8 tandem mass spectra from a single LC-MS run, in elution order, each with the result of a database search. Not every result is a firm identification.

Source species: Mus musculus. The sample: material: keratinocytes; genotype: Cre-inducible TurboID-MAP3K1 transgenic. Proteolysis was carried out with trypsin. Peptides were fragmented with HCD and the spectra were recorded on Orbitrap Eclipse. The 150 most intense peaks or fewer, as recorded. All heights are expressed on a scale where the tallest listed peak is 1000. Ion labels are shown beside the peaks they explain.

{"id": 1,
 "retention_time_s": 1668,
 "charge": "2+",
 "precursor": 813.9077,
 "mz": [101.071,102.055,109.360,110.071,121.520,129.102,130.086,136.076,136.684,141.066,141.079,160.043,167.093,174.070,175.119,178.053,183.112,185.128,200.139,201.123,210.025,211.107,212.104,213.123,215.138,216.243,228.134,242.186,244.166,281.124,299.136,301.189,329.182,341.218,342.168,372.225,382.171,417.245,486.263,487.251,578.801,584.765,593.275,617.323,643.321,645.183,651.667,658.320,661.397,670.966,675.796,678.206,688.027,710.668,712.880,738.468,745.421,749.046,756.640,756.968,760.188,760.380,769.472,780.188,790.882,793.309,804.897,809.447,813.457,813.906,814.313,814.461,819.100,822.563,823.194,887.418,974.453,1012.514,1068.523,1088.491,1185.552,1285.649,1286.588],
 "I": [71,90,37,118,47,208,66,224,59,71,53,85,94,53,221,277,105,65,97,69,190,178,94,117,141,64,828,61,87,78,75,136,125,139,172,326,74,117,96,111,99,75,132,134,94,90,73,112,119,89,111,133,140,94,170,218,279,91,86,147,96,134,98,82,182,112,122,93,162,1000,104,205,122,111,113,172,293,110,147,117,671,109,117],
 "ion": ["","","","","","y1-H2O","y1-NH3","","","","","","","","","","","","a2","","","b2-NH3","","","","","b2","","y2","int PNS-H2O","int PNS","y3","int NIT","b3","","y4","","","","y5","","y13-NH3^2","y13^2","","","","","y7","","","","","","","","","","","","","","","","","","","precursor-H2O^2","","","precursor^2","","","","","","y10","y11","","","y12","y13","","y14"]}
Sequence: LNITPNSGATGNN[+0.9840]AGPK
Chance of being right: 85%
Other candidates: LNITPNSGATGN[+0.9840]NAGPK [15%]
The peaks do not settle the modification site.

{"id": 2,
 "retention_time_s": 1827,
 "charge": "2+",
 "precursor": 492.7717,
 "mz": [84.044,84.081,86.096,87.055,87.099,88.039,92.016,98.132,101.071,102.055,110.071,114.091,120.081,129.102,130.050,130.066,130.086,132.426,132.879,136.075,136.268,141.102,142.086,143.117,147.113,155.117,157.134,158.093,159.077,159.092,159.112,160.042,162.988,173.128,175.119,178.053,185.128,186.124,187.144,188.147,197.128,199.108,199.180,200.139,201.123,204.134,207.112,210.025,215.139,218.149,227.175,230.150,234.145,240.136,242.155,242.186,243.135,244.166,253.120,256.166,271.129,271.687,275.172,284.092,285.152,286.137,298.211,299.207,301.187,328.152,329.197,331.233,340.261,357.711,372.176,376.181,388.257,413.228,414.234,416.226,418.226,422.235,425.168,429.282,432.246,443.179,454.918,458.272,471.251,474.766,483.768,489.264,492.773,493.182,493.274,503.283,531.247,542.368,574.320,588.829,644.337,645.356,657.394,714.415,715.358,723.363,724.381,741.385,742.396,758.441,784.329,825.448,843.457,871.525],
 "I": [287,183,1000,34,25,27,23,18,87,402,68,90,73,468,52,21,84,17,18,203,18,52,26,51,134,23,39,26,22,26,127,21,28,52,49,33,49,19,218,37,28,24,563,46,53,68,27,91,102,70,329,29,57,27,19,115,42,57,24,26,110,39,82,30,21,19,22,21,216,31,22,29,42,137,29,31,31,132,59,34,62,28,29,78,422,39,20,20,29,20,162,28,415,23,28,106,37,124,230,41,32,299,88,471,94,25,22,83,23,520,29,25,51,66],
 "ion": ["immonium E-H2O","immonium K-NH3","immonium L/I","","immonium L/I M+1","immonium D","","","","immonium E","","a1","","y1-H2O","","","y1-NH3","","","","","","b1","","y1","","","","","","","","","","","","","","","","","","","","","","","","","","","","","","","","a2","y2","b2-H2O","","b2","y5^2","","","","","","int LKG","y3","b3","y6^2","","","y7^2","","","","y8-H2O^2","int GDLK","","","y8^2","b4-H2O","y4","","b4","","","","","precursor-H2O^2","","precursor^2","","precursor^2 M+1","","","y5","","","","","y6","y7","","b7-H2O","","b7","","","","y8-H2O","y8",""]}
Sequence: [+27.9949]-LEGDLKGPK
Chance of being right: 75%

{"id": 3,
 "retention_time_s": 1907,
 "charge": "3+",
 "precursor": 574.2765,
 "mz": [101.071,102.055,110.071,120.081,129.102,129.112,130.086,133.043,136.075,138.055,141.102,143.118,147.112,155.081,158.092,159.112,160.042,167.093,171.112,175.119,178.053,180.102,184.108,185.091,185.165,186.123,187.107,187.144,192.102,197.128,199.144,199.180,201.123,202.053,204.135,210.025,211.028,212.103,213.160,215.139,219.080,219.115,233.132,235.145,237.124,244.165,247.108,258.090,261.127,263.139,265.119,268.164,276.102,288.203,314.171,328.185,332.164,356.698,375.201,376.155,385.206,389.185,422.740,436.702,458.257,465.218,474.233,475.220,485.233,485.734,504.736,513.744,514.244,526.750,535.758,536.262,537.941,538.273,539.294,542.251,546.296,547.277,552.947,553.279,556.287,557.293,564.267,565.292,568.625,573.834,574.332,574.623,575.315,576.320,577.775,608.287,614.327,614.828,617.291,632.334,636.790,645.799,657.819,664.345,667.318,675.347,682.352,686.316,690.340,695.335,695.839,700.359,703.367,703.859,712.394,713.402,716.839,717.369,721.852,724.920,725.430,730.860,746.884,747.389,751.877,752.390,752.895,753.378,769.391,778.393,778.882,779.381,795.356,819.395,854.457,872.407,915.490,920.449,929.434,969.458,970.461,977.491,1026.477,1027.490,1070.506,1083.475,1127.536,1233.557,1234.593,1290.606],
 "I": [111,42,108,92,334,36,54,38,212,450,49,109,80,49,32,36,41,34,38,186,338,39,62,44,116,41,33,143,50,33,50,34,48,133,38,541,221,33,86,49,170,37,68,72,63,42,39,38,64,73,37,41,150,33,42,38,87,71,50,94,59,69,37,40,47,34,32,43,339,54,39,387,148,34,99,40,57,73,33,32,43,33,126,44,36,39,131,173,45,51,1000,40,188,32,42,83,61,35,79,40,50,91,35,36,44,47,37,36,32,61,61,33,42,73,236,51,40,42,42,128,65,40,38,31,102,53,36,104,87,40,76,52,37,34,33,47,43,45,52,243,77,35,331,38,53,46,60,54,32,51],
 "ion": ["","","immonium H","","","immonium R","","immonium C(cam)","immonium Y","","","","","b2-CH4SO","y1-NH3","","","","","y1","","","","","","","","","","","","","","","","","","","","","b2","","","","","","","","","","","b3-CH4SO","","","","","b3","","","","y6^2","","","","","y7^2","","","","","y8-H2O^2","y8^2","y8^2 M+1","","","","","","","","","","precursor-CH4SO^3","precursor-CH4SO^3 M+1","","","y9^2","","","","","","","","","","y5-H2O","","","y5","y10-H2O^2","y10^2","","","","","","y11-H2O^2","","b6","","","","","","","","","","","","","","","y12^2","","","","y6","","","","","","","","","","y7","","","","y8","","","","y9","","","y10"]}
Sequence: AM[+15.9949]LVYTPC[+57.0215]HSLAE[+57.0215]R
Chance of being right: 25%
Other candidates: AM[+15.9949]LVYTPC[+57.0215]H[+57.0215]SLAER [15%]
The peaks do not settle the modification site.

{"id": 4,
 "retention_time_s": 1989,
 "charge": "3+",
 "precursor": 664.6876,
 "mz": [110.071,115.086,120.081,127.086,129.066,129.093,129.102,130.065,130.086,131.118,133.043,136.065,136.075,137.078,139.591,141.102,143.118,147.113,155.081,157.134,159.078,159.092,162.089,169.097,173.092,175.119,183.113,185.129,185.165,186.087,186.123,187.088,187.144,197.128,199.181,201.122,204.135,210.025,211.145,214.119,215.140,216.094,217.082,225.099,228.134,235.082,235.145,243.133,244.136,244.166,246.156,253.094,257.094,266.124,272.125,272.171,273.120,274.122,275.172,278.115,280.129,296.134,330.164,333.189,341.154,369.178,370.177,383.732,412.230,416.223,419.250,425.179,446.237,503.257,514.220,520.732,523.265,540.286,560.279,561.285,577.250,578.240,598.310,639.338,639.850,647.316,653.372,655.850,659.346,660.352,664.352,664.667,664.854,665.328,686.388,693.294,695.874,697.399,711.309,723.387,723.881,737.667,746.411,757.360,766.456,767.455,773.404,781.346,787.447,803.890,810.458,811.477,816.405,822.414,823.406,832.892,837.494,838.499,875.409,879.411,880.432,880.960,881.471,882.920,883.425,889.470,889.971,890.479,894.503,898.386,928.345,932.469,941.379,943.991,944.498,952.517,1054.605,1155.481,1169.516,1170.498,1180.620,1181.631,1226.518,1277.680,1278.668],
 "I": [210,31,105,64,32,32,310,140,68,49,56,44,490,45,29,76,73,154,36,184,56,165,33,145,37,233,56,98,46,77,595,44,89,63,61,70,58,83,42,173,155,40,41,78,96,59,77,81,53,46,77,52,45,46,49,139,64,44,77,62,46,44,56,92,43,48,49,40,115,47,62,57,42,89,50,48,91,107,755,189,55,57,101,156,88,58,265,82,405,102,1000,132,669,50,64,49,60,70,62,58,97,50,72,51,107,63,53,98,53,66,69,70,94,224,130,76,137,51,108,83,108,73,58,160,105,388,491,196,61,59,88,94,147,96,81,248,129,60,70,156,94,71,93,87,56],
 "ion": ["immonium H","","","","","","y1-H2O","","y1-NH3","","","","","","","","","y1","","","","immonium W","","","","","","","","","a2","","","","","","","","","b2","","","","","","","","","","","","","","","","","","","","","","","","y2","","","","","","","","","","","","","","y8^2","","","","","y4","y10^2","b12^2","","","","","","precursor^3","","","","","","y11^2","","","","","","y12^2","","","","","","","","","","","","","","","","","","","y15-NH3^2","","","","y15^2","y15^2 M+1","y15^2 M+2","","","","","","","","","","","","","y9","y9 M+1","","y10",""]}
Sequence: NVGTQTLPTRPLDHQWK picked at isotope +1
Chance of being right: 99%

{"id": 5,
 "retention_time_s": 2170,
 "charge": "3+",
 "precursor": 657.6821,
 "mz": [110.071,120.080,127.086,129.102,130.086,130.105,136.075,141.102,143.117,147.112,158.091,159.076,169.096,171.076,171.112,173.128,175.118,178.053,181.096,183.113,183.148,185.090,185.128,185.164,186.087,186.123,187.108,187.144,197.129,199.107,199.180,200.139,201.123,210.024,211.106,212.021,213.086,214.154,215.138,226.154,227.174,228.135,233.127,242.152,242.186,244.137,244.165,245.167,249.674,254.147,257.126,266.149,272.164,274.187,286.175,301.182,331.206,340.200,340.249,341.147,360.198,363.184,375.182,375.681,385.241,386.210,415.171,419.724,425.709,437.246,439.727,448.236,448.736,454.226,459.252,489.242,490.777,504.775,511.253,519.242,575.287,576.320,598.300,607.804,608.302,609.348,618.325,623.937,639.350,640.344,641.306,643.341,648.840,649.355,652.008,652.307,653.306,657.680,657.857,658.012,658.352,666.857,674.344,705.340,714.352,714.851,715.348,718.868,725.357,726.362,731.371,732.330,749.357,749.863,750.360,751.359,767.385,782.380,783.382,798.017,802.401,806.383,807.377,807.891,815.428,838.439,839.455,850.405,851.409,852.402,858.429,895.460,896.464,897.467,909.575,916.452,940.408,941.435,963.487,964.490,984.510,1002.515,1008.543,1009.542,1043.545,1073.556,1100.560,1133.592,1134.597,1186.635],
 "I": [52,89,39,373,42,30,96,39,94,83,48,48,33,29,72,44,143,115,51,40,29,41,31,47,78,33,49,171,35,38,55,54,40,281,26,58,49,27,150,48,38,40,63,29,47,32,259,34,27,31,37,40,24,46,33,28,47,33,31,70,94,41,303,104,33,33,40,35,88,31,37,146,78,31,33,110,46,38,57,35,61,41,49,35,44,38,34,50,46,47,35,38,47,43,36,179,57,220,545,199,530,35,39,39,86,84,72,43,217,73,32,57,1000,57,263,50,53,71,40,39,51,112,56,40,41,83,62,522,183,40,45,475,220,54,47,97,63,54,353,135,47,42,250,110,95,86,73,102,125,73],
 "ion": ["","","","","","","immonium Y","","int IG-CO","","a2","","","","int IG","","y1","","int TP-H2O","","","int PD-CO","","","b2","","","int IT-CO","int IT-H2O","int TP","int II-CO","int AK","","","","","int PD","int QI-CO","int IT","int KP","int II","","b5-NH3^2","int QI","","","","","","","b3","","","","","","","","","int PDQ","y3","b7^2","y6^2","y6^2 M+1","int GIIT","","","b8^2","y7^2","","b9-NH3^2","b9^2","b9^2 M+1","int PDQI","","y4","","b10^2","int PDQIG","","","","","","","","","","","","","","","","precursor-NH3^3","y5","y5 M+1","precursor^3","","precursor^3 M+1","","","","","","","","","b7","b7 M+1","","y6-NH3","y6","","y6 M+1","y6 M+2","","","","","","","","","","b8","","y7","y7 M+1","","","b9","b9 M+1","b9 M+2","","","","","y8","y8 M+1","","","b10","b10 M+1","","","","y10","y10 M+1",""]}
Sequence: [+57.0215]-AGAKPDQIGIITPYEGQR
Chance of being right: 65%

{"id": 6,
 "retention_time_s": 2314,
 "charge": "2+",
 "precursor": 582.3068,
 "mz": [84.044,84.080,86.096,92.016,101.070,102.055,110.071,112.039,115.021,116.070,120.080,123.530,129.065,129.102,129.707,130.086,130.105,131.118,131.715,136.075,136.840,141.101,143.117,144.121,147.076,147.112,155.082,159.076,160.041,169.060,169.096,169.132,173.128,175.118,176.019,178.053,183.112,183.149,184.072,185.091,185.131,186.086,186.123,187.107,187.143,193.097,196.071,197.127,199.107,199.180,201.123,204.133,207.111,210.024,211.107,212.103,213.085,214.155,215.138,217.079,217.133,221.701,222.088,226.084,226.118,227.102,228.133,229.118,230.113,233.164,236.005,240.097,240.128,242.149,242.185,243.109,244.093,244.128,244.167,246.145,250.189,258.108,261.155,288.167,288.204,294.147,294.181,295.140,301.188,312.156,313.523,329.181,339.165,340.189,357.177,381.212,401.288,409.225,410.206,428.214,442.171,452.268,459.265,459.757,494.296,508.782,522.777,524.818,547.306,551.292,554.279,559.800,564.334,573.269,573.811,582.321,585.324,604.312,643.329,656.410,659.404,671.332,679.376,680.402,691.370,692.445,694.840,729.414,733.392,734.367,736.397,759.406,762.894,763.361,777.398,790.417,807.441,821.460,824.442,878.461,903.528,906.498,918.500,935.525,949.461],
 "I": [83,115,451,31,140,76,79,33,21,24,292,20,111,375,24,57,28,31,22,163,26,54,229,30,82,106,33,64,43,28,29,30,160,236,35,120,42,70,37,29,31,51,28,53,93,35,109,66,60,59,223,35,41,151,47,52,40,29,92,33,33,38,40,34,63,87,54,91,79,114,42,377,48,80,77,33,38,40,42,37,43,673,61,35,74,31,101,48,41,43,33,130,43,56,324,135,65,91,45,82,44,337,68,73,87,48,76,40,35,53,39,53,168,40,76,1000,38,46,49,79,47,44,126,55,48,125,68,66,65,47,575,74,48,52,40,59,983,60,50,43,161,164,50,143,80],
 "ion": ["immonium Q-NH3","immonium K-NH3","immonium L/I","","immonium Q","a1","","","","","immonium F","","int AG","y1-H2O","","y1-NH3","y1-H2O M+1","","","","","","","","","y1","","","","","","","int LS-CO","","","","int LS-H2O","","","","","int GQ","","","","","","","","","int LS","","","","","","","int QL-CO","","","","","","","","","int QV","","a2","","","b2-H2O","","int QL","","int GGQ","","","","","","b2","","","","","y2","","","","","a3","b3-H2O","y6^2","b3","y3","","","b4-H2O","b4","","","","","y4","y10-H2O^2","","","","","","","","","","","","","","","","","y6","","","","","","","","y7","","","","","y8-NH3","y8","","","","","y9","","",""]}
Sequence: [+27.9949]-TQVAGGQLSFK
Chance of being right: 85%

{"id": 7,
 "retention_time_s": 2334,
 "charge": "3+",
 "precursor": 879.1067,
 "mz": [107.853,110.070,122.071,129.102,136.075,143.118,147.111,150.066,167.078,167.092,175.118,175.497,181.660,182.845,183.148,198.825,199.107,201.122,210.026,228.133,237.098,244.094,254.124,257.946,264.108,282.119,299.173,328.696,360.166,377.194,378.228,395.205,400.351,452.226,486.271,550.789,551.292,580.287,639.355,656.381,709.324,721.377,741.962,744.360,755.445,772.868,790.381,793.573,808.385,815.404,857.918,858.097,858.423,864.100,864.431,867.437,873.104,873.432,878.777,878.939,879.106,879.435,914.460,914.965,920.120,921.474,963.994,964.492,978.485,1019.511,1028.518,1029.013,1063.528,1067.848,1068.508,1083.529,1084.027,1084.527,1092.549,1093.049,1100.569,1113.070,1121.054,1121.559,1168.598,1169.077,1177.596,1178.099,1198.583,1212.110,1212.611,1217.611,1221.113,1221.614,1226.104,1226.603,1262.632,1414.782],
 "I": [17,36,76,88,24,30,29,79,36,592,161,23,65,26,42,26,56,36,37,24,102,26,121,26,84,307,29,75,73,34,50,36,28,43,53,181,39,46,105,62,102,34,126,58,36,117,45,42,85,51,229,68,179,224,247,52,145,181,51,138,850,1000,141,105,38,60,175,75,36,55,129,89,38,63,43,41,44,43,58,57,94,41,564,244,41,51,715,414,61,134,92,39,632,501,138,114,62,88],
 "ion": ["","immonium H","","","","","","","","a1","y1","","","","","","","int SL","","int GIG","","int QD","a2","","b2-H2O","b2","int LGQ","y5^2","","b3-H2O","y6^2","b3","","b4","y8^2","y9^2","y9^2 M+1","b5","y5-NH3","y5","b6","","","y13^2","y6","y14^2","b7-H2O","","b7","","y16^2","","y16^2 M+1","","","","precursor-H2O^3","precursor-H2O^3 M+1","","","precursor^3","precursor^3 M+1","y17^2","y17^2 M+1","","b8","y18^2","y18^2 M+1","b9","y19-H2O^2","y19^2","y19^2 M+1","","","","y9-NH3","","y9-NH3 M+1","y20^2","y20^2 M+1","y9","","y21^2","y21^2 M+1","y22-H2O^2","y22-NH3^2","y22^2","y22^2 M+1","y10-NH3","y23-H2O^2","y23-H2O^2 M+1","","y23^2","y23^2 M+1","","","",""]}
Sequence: H[+57.0215]SLGQEVIGIGGSQDESEVPVRER
Chance of being right: 55%
Other candidates: [+57.0215]-HSLGQEVIGIGGSQDESEVPVRER [35%]
The peaks do not settle the modification site.

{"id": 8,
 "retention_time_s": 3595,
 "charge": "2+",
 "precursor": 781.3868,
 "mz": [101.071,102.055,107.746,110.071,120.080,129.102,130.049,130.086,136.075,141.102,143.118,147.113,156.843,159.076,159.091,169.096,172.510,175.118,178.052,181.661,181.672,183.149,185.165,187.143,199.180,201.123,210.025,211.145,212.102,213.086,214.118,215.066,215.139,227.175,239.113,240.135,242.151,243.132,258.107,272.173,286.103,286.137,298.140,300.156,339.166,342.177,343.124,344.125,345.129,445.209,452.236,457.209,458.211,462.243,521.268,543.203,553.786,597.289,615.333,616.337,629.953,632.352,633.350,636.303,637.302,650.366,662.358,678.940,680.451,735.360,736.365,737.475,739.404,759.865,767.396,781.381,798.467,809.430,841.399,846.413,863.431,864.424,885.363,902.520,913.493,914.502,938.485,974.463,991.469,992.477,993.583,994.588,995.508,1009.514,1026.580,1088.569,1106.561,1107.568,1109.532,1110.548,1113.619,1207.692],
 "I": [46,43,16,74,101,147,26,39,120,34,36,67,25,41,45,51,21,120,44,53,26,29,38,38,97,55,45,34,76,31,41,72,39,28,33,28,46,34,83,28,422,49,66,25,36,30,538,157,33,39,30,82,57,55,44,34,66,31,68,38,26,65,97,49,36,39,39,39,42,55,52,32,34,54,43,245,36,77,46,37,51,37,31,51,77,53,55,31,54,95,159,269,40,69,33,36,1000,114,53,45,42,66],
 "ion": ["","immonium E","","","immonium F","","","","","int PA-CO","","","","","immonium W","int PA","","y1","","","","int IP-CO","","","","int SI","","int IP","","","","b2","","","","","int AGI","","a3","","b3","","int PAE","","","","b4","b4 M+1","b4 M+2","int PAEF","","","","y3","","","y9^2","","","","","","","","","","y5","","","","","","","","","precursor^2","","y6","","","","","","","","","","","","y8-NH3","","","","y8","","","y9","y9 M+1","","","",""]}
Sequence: [+27.9949]-GEAGIPAEFSIWTR
Chance of being right: 90%